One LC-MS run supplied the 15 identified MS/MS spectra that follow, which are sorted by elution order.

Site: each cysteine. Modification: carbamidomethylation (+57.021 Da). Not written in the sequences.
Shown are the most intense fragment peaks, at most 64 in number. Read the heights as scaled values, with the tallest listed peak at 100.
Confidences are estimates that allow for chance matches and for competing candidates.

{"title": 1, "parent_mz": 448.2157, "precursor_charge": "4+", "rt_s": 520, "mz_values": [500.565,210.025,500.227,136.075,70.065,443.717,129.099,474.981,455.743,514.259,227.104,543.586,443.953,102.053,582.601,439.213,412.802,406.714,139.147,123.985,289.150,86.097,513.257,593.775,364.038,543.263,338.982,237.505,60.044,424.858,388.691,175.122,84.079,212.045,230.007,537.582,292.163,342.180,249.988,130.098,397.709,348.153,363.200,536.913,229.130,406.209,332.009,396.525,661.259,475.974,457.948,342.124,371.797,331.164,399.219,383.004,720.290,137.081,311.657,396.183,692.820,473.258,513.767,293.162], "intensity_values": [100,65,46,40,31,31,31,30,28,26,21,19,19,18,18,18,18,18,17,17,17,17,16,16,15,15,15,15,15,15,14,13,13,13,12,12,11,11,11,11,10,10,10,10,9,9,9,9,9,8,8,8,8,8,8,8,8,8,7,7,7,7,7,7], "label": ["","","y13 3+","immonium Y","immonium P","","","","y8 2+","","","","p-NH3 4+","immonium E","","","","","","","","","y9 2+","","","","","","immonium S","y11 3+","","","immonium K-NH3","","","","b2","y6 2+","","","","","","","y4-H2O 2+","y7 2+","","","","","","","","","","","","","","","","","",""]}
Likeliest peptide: YKPESCDVQAHKGDR - 99%
Formula: C74H116N24O26S
Mass error: +6.9 ppm
Bonds covered: 6 of 14
From protein: peptidylprolyl isomerase (L484_015820, W9RP68)

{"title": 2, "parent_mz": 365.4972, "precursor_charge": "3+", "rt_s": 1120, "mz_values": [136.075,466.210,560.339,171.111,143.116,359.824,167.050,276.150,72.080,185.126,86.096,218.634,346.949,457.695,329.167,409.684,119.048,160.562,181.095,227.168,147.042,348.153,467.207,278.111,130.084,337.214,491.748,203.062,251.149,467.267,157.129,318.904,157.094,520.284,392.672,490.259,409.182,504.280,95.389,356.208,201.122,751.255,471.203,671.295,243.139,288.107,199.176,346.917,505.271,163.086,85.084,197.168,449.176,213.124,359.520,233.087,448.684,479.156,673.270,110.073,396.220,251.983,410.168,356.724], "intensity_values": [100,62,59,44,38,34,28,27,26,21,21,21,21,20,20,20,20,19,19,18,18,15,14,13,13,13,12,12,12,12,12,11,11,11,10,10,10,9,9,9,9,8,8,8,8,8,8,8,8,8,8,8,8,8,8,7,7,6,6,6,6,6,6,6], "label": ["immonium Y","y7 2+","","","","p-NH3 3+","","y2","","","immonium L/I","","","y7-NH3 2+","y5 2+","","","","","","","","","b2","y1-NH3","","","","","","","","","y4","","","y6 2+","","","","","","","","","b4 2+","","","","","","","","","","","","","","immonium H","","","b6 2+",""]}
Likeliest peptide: YNCHLMEK - 95%
Formula: C46H71N13O14S2
Mass error: +1.2 ppm
Bonds covered: 5 of 7

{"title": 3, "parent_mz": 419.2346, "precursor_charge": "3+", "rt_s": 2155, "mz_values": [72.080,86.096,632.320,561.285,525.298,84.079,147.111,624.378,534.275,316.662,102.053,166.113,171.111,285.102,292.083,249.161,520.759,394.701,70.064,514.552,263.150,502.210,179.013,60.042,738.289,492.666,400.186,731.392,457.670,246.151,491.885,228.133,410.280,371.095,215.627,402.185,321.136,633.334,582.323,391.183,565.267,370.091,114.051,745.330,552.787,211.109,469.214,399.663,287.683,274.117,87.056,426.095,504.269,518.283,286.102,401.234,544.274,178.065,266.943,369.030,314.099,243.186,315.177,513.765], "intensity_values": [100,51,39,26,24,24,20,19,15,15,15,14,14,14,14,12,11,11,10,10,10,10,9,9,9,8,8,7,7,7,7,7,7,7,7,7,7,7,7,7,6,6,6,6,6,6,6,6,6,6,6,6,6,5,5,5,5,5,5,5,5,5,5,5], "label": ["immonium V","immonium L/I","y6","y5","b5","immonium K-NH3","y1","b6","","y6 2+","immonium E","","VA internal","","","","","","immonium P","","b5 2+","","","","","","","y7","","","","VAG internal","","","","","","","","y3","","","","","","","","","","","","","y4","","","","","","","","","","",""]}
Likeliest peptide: AKDPIVAGIEDK - 99%
Formula: C55H94N14O19
Mass error: +0.0 ppm
Bonds covered: 6 of 11
From protein: procollagen-proline 4-dioxygenase (L484_011286, W9SGN4)

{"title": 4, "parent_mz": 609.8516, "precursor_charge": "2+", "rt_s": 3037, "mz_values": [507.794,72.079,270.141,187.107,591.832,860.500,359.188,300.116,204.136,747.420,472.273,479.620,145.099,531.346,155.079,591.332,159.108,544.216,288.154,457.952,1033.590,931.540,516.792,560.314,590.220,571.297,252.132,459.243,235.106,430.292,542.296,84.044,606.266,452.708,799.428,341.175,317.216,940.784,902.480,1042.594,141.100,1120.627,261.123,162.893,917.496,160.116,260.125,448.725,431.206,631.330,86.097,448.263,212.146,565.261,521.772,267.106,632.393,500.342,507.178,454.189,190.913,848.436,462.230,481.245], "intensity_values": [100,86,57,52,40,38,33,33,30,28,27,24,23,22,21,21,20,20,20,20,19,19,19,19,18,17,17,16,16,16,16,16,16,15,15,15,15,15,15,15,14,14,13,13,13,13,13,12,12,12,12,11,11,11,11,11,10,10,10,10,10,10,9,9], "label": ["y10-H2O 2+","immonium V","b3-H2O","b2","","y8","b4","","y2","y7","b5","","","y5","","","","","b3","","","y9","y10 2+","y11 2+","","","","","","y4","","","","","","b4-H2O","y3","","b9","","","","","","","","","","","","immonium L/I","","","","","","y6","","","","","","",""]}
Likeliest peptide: VSTAIDTTLIGK - 99%
Formula: C53H95N13O19
Mass error: +1.6 ppm
Bonds covered: 10 of 11

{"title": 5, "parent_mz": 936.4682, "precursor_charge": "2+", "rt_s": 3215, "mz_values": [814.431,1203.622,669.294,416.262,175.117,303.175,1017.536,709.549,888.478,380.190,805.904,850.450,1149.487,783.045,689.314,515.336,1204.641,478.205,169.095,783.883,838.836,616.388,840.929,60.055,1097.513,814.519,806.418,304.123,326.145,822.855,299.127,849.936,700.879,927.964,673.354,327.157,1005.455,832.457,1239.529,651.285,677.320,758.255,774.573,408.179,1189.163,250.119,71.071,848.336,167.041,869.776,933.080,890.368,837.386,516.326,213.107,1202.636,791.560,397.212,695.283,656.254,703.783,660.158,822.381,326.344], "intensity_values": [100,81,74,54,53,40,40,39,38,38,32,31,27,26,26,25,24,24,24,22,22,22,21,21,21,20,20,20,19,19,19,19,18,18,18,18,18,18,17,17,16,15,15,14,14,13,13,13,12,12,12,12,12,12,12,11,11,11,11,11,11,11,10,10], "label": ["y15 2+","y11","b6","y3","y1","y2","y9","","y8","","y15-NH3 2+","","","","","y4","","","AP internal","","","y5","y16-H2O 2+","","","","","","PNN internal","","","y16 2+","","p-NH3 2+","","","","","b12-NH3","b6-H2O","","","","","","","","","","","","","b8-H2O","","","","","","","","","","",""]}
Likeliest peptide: (ac)-MAPNNVSVEGSQTVIQR - 99%
Formula: C77H130N24O28S
Mass error: +0.6 ppm
Bonds covered: 10 of 16
From protein: Stilbene synthase 4 (STS4, A0A1B2LQU7)

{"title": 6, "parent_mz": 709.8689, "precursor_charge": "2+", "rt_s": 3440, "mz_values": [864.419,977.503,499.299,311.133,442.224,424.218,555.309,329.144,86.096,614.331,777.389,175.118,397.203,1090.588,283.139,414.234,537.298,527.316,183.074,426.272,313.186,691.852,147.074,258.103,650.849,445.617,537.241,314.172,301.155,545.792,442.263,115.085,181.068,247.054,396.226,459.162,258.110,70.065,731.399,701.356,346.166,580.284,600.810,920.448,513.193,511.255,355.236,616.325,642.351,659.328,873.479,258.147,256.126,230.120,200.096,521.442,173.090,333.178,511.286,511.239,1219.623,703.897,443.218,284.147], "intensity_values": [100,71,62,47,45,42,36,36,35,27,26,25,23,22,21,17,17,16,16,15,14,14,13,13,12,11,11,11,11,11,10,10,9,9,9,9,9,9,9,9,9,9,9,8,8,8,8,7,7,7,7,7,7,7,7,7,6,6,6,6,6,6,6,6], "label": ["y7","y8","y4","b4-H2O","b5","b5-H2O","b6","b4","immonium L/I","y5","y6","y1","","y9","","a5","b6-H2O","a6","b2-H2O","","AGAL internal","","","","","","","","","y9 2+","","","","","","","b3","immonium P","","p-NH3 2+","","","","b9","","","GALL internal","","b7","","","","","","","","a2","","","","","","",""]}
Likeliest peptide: EAGALLSYDPNLR - 99%
Formula: C62H99N17O21
Mass error: +2.2 ppm
Bonds covered: 8 of 12

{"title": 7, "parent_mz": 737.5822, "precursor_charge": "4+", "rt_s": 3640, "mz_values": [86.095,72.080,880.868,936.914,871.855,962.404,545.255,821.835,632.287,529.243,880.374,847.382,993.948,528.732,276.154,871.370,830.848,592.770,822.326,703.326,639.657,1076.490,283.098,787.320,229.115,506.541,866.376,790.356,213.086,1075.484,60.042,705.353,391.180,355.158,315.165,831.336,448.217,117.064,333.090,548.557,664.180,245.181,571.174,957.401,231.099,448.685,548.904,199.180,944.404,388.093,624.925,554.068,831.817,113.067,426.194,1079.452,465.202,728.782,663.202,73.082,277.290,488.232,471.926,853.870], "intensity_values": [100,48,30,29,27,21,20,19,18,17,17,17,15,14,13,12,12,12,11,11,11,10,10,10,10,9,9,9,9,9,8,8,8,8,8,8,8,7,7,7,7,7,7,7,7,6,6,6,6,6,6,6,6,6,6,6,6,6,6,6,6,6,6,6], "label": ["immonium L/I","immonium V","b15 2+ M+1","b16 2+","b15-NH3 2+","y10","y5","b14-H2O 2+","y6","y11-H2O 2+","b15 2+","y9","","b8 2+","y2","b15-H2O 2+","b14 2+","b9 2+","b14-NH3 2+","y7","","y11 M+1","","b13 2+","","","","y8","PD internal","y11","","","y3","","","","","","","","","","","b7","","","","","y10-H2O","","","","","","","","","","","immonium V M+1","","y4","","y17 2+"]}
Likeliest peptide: LHFHDCFVQGCDGSVLLDGSASGPDEK - 99%
Formula: C125H187N35O44S2
Mass error: +2.9 ppm
Bonds covered: 17 of 26
From protein: Peroxidase (L484_001961, W9SM58)

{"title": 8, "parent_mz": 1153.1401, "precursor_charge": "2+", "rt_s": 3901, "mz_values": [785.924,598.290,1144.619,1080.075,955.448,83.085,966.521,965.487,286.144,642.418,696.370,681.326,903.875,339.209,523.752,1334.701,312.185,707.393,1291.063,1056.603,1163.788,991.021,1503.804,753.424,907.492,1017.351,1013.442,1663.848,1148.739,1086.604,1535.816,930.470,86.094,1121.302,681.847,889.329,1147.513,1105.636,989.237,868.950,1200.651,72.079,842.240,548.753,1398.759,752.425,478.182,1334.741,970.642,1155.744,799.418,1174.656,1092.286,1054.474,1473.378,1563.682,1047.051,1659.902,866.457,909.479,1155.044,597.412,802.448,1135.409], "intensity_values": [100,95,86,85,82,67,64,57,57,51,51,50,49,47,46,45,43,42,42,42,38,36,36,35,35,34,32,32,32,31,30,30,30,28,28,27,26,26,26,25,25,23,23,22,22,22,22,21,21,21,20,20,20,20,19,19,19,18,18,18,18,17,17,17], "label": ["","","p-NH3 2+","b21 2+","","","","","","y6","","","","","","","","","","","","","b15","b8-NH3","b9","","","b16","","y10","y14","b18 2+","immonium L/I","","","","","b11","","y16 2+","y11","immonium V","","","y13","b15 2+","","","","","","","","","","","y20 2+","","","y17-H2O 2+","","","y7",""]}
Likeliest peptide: VILGSVSNHVVNNGLCPVTVVK - 90%
Formula: C101H173N29O30S
Mass error: +1.4 ppm
Bonds covered: 10 of 21

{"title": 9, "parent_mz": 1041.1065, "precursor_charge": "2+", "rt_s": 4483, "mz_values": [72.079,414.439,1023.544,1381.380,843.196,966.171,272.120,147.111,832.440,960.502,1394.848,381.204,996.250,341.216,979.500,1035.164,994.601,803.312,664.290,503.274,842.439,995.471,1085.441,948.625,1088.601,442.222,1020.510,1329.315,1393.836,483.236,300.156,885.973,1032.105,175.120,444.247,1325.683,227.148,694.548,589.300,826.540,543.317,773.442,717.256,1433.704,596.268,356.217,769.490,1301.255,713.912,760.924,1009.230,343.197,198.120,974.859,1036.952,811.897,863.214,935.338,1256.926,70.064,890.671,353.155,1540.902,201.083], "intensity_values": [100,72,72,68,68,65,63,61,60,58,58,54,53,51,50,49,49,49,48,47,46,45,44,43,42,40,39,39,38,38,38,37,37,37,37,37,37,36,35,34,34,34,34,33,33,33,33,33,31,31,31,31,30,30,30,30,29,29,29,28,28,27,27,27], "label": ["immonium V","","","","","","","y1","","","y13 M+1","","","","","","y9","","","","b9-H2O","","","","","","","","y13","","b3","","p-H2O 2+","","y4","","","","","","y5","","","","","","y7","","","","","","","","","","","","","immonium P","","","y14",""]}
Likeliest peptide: VAEAVAFTAVKPQLLVEAPK - 90%
Formula: C97H161N23O27
Mass error: +2.5 ppm
Bonds covered: 8 of 19
From protein: VOC domain-containing protein (L484_015849, W9RDZ4)

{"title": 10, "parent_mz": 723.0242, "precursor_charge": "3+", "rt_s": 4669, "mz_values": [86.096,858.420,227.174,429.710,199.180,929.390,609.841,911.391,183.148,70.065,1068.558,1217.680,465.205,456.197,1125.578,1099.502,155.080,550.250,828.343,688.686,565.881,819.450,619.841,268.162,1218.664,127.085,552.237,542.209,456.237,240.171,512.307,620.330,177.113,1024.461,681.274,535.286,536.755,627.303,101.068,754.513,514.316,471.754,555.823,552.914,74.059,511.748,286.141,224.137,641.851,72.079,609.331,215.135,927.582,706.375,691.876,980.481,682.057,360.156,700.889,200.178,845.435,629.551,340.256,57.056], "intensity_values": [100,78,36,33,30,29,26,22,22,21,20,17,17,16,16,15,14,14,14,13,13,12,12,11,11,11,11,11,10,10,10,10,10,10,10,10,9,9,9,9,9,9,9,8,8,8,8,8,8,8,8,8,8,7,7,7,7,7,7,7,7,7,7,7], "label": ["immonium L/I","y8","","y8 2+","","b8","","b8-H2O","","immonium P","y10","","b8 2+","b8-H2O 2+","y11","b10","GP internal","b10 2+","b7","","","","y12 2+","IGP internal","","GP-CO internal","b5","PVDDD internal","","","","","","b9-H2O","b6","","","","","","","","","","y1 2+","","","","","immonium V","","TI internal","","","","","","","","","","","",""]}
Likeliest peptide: DHAEVEFTIGPIPVDDDIGK - 90%
Formula: C96H147N23O34
Mass error: +1.2 ppm
Bonds covered: 8 of 19
From protein: alpha-mannosidase (L484_008682, W9R0T3)

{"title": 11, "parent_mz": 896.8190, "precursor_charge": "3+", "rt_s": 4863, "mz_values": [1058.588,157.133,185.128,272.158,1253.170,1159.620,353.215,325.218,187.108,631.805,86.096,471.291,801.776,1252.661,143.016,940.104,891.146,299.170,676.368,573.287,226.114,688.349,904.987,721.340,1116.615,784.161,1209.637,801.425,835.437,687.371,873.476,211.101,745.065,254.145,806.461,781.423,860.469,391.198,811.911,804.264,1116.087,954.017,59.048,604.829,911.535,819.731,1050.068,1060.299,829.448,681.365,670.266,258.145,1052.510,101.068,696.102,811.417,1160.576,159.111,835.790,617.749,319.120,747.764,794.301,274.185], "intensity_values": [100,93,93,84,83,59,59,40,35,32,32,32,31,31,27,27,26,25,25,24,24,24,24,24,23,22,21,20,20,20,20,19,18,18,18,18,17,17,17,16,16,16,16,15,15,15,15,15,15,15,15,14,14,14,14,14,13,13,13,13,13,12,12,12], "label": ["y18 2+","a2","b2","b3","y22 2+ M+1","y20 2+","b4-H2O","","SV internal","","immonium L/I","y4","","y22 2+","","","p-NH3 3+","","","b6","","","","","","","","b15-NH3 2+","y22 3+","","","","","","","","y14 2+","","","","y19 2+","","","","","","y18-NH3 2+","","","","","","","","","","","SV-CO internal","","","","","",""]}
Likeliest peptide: AISVSDPIVSVNWLHENLKDPNLK - 90%
Formula: C121H194N32O37
Mass error: +2.6 ppm
Bonds covered: 7 of 23
From protein: Sulfurtransferase (L484_003021, W9R534)

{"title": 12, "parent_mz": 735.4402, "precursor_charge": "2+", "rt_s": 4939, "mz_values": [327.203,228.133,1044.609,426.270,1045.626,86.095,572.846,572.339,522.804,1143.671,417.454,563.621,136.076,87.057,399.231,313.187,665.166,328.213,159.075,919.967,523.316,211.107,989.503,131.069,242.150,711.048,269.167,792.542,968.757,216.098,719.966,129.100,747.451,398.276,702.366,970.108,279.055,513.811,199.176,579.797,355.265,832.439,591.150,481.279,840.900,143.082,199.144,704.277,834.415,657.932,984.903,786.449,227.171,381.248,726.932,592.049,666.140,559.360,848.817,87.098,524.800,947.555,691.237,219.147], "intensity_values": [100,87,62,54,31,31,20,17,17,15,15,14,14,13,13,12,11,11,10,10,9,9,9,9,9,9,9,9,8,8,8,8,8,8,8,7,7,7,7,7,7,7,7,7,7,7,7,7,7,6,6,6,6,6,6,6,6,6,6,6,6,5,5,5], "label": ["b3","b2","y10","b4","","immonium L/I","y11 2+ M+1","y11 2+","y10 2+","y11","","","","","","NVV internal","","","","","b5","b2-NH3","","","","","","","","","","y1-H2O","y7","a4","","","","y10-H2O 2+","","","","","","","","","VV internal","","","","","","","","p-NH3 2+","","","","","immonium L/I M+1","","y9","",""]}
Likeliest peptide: LNVVPTVTMLGVVK - 90%
Formula: C67H120N16O18S
Mass error: -2.0 ppm
Bonds covered: 5 of 13
From protein: V-type proton ATPase subunit D (L484_000107, W9SN12)

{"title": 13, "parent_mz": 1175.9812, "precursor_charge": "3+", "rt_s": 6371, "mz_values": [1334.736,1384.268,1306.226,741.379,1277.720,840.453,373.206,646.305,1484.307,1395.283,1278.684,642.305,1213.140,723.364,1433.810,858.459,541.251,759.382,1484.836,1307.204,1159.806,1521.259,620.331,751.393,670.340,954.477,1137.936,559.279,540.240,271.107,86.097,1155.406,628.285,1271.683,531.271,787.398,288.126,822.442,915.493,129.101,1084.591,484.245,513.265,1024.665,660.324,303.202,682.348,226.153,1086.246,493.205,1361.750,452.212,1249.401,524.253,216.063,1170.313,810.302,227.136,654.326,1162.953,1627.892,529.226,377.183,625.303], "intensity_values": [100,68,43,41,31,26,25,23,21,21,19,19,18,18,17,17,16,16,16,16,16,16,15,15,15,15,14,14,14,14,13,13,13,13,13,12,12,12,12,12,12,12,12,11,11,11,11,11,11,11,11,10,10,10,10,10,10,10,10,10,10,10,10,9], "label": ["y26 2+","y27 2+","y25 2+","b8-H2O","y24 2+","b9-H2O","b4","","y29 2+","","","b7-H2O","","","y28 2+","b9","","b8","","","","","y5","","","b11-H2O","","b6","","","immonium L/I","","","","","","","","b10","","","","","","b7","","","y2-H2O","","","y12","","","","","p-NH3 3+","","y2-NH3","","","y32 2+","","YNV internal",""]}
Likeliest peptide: ASITDATVVGGPSLNGLALAVEKPGLFIVDYNVPK - 90%
Formula: C161H261N39O49
Mass error: +2.5 ppm
Bonds covered: 10 of 34
From protein: Outer envelope pore protein 24 (L484_021189, W9SHG8)

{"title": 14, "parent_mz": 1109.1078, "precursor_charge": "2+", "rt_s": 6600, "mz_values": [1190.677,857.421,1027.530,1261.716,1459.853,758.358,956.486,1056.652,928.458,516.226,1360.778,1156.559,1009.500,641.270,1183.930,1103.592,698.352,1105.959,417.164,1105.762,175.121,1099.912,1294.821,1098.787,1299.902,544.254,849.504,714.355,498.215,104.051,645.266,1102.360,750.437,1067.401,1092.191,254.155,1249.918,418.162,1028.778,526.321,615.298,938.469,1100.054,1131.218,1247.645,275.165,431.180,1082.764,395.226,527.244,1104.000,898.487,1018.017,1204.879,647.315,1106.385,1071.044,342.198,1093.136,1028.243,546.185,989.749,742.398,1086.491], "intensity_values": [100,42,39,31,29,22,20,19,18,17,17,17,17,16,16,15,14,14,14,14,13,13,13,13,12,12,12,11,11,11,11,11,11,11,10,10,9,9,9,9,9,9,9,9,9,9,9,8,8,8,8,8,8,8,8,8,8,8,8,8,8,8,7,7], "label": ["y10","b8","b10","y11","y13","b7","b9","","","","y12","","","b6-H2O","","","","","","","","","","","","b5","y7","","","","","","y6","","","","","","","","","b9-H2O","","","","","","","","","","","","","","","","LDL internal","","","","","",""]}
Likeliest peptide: LESDVDVVVAPPFVYLDLVK - 90%
Formula: C105H165N21O31
Mass error: +1.4 ppm
Bonds covered: 7 of 19
From protein: Triosephosphate isomerase (L484_024951, W9R6S4)

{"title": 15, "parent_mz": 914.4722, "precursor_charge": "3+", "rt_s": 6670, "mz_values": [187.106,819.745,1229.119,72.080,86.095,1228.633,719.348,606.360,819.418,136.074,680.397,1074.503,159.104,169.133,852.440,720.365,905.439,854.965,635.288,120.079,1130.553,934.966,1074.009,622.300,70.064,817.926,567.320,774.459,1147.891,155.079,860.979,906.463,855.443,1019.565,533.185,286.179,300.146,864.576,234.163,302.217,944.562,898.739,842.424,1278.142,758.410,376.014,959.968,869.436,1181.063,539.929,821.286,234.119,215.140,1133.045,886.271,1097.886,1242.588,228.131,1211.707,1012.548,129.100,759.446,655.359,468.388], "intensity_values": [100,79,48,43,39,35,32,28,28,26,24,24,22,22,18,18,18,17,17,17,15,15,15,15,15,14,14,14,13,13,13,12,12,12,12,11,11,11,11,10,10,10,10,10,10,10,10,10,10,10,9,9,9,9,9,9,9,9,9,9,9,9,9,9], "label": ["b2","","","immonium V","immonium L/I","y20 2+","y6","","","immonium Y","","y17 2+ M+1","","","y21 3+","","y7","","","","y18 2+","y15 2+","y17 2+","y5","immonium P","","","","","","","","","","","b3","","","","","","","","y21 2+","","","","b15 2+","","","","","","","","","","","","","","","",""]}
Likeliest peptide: SVVPVLYDWLSNHNLVWPSLSCR - 90%
Formula: C126H189N33O34S
Mass error: +5.6 ppm
Bonds covered: 9 of 22
From protein: WD-40 repeat-containing protein MSI4 (L484_027277, W9QS57)

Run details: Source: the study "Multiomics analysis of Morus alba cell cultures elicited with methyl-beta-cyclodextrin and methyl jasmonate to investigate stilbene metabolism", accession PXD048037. The sample was sourced from Morus alba. The sample: material: suspension culture cells; extract: total protein, phenol extraction, tryptic digest; time: 72 h. The peptides result from digestion with trypsin. Spectra were acquired by CID fragmentation; the instrument was 6550 iFunnel Q-TOF LC/MS.